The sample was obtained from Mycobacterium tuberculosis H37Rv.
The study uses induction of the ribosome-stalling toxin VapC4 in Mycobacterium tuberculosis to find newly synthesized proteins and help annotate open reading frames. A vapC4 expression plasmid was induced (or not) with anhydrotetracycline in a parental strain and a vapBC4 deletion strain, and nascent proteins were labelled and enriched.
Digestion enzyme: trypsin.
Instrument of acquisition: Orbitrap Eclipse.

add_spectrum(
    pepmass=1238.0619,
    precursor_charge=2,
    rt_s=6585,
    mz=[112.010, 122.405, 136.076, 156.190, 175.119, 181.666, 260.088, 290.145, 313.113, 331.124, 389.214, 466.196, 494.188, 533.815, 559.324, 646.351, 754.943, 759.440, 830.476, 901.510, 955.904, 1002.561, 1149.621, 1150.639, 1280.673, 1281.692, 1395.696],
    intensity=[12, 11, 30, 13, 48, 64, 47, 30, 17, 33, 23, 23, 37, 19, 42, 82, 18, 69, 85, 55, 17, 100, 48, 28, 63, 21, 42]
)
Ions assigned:
mz,ion
175.119,y1
290.145,y2
389.214,y3
559.324,y5
646.351,y6
759.440,y7
830.476,y8
901.510,y9
1002.561,y10
1149.621,y11
1280.673,y12
1395.696,y13
260.088,b3
331.124,b4
494.188,b5
313.113,b4-H2O
466.196,a5
136.076,imm(Y)
Proposed peptide: SDGAYADASNQDMFTAALSGLVDR
Confidence in the match: firm, 99%
Modifications: none | Elemental formula: C103H159N29O40S | Theoretical neutral mass: 2474.1020 Da | Share of listed intensity explained: 81% | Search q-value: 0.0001 | Protein: Probable acetyl-CoA acyltransferase FadA2 (3-ketoacyl-CoA thiolase) (Beta-ketothiolase) (fadA2, O86361) | Position in protein: 28-51 | Protein's organism: Mycobacterium tuberculosis | Observed mass: 2474.109 Da